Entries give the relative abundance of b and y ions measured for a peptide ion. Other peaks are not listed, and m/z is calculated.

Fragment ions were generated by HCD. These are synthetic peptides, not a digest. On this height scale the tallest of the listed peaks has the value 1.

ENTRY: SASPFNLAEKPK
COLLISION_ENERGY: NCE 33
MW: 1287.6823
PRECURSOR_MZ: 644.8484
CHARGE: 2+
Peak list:
1. 147.113 0.15 y1
2. 159.076 0.58 b2
3. 244.166 0.57 y2
4. 246.108 0.19 b3
5. 372.261 0.25 y3
6. 473.771 0.07 y8++
7. 501.303 0.17 y4
8. 522.298 1.00 y9++
9. 565.814 0.60 y10++
10. 572.340 0.48 y5
11. 685.424 0.29 y6
12. 717.357 0.04 b7
13. 799.467 0.70 y7
14. 917.436 0.04 b9
15. 946.536 0.41 y8
16. 1043.588 0.76 y9
17. 1130.620 0.22 y10

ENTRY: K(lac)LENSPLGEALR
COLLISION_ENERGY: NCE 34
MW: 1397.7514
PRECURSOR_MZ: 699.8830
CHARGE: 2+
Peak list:
1. 175.119 0.30 y1
2. 288.203 0.06 y2
3. 314.207 0.29 b2
4. 359.240 0.13 y3
5. 371.193 0.01 b6++
6. 378.224 0.02 y7++
7. 443.250 0.23 b3
8. 488.283 0.03 y4
9. 545.304 0.14 y5
10. 556.285 0.01 b10++
11. 557.293 0.03 b4
12. 599.825 0.01 y11++
13. 644.325 0.06 b5
14. 658.388 0.04 y6
15. 755.441 0.70 y7
16. 842.473 0.34 y8
17. 956.516 0.46 y9
18. 1085.559 1.00 y10
19. 1198.643 0.26 y11

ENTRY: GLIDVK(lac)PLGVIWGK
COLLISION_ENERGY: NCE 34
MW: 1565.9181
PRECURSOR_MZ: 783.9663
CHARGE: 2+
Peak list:
1. 147.113 0.11 y1
2. 171.113 0.21 b2
3. 204.134 0.16 y2
4. 284.197 0.07 b3
5. 390.214 0.34 y3
6. 399.224 0.19 b4
7. 498.292 0.08 b5
8. 503.298 0.27 y4
9. 535.324 0.06 y9++
10. 602.366 0.03 y5
11. 659.388 0.18 y6
12. 698.408 0.02 b6
13. 772.472 0.05 y7
14. 869.524 1.00 y8
15. 1069.641 0.35 y9
16. 1168.709 0.08 y10
17. 1283.736 0.13 y11

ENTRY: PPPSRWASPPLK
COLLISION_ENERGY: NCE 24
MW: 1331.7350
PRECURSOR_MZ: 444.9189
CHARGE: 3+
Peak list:
1. 147.113 0.11 y1
2. 195.113 0.05 b2
3. 268.153 0.01 b5++
4. 357.250 0.01 y3
5. 396.711 0.02 b7++
6. 440.227 0.14 b8++
7. 454.302 0.05 y4
8. 488.754 0.07 b9++
9. 521.296 0.01 y9++
10. 537.280 0.06 b10++
11. 541.334 0.02 y5
12. 569.822 0.70 y10++
13. 593.822 0.17 b11++
14. 618.348 1.00 y11++
15. 879.447 0.01 b8

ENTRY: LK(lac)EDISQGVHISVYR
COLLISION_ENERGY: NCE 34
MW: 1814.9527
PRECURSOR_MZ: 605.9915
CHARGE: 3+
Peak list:
1. 175.119 0.61 y1
2. 314.207 0.59 b2
3. 338.182 0.18 y2
4. 387.716 0.30 y6++
5. 437.251 0.15 y3
6. 443.250 0.11 b3
7. 465.761 0.09 y8++
8. 521.774 0.07 b9++
9. 524.283 0.76 y4
10. 558.277 0.07 b4
11. 573.307 0.46 y10++
12. 590.304 0.07 b10++
13. 629.849 0.24 y11++
14. 637.367 0.58 y5
15. 687.362 0.30 y12++
16. 751.884 0.52 y13++
17. 774.426 1.00 y6
18. 851.942 0.14 y14++
19. 873.494 0.18 y7
20. 930.516 0.72 y8
21. 1058.574 0.30 y9
22. 1145.606 0.54 y10
23. 1258.690 0.08 y11
24. 1373.717 0.09 y12

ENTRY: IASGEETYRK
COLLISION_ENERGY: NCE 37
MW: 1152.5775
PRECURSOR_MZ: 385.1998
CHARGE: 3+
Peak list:
1. 147.113 0.20 y1
2. 185.128 0.17 b2
3. 284.166 0.07 y4++
4. 303.214 0.25 y2
5. 348.687 0.06 y5++
6. 413.209 0.06 y6++
7. 441.719 0.16 y7++
8. 466.277 0.39 y3
9. 485.235 0.14 y8++
10. 567.325 0.96 y4
11. 696.367 1.00 y5
12. 825.410 0.31 y6
13. 882.432 0.59 y7
14. 969.464 0.20 y8

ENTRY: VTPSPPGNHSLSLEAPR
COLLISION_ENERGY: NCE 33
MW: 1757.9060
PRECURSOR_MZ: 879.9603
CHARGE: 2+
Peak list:
1. 175.119 0.07 y1
2. 201.123 0.01 b2
3. 272.172 1.00 y2
4. 298.176 0.01 b3
5. 385.208 0.01 b4
6. 482.261 0.01 b5
7. 544.280 0.01 b11++
8. 1174.585 0.08 b12
9. 1287.669 0.04 b13
10. 1416.712 0.03 b14

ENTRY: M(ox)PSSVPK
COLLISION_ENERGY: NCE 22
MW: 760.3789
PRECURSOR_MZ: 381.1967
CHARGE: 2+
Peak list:
1. 147.113 0.14 y1
2. 244.166 1.00 y2
3. 245.095 0.15 b2
4. 307.679 0.14 y6++
5. 332.127 0.04 b3
6. 343.234 0.02 y3
7. 419.159 0.02 b4
8. 430.266 0.08 y4
9. 517.298 0.31 y5
10. 518.228 0.15 b5
11. 614.351 0.54 y6

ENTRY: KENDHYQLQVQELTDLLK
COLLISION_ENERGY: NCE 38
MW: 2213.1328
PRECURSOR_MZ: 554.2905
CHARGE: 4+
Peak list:
1. 147.113 0.18 y1
2. 187.144 0.02 y3++
3. 258.145 0.02 b2
4. 260.197 0.25 y2
5. 312.640 0.02 b5++
6. 351.723 0.01 y6++
7. 373.281 0.20 y3
8. 394.172 0.09 b6++
9. 458.201 1.00 b7++
10. 487.215 0.06 b4
11. 488.308 0.16 y4
12. 514.743 0.62 b8++
13. 578.773 0.63 b9++
14. 589.356 0.48 y5
15. 624.274 0.16 b5
16. 628.307 0.15 b10++
17. 702.440 0.28 y6
18. 787.337 0.25 b6
19. 831.482 0.34 y7
20. 915.396 0.19 b7
21. 959.541 0.02 y8
22. 1028.480 0.21 b8
23. 1156.538 0.05 b9
24. 1255.607 0.02 b10

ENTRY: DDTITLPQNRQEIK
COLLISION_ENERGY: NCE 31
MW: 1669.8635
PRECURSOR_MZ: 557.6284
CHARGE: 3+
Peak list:
1. 147.113 0.17 y1
2. 231.061 0.33 b2
3. 260.197 0.15 y2
4. 332.109 0.24 b3
5. 458.254 0.01 y7++
6. 506.780 0.97 y8++
7. 563.322 0.23 y9++
8. 613.846 1.00 y10++
9. 670.388 0.38 y11++
10. 720.912 0.23 y12++
11. 884.436 0.03 b8
12. 915.501 0.06 y7
13. 1012.553 0.36 y8
14. 1125.637 0.02 y9

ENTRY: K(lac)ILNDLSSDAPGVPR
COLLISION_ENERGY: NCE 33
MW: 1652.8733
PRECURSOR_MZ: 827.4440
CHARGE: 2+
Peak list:
1. 175.119 0.12 y1
2. 272.172 0.36 y2
3. 314.207 0.52 b2
4. 371.240 0.01 y3
5. 427.292 0.19 b3
6. 428.262 0.07 y4
7. 525.314 0.44 y5
8. 541.334 0.04 b4
9. 596.352 0.72 y6
10. 656.361 0.10 b5
11. 711.378 0.12 y7
12. 769.445 0.02 b6
13. 798.410 0.24 y8
14. 885.442 0.67 y9
15. 998.527 0.39 y10
16. 1058.536 0.02 b9
17. 1113.553 0.35 y11
18. 1227.596 0.66 y12
19. 1340.680 1.00 y13
20. 1453.765 0.07 y14

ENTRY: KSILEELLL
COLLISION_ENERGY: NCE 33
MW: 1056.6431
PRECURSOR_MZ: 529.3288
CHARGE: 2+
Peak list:
1. 132.102 0.66 y1
2. 245.186 0.33 y2
3. 329.218 0.04 b3
4. 350.697 0.03 b6++
5. 358.270 0.01 y3
6. 407.239 0.02 b7++
7. 442.302 0.08 b4
8. 571.345 0.11 b5
9. 700.388 0.51 b6
10. 813.472 1.00 b7
11. 926.556 0.35 b8